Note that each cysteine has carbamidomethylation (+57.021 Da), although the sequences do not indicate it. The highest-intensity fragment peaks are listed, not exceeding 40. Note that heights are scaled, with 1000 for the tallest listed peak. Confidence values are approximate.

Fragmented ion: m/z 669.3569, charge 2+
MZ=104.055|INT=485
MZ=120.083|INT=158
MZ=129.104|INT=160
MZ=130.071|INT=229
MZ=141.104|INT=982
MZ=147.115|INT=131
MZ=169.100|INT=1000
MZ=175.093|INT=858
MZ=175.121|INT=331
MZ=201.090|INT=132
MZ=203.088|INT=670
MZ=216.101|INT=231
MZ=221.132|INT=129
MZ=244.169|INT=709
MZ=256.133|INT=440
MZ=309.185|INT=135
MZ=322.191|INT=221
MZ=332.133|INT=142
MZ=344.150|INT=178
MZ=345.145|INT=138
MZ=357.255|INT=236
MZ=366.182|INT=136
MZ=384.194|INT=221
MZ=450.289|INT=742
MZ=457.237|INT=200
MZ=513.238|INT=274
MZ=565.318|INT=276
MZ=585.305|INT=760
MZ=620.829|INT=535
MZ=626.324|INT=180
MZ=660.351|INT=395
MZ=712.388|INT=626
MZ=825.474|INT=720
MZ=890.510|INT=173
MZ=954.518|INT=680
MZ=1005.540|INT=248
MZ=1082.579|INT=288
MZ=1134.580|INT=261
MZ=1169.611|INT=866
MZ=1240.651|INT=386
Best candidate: PASQELFDKFR
Probability correct: 0.99
Elemental formula: C61H92N16O18
Error: +16.2 ppm
From protein: UPF0342 protein BTBSAS_90085 (yheA, A0A1D2L2L8)
Protein positions: 36-46
Fragment annotation:
- 169.10: b2
- 141.10: a2
- 1169.61: y9
- 585.31: y9^2
- 450.29: y3
- 825.47: y6
- 954.52: y7
- 712.39: y5
- 620.83: y10^2
- 256.13: b3
- 660.35: precursor-H2O^2
- 1240.65: y10
- 175.12: y1
- 1082.58: y8
- 565.32: y4
- 513.24: b5
- 216.10: SQ internal
- 384.19: b4
- 322.19: y2
- 626.32: b6
- 120.08: Imm-F
- 345.15: SQE internal
- 366.18: b4-H2O

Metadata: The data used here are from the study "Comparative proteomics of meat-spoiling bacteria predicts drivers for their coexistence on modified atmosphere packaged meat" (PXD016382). The sample: material: bacterial cells; medium: meat simulation medium; time: exponential growth phase. Peptides were produced with trypsin as the protease. The instrument in this experiment was Q Exactive HF-X; ions were fragmented by HCD.